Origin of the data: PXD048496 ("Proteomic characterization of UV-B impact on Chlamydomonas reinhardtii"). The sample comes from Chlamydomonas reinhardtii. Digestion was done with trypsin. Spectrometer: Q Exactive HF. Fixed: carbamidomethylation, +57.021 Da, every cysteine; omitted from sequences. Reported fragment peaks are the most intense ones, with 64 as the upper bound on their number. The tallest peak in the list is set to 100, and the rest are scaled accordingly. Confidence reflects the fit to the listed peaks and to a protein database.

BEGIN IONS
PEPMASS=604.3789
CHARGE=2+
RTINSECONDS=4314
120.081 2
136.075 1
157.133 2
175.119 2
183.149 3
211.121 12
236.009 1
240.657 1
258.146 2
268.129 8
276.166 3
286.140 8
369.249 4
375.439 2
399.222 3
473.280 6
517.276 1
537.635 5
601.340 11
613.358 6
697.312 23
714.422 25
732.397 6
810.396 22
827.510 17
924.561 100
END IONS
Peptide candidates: {"ALVPLLQQLGR": "high, 99%"}
Modifications: none | Molecular formula: C55H98N16O14 | Calculated monoisotopic mass: 1206.7448 Da | Cleavages seen: 6 of 10 | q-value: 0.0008 | Protein match: Ubiquitin receptor RAD23 (CHLRE_08g366400v5, A0A2K3DGX6) | Location: 289-299 | Observed mass: 1206.743 Da | Order taken from the database: A1-V3, Q8-G10
Annotation:
175.12,y1
473.28,y4
601.34,y5
714.42,y6
827.51,y7
924.56,y8
157.13,a2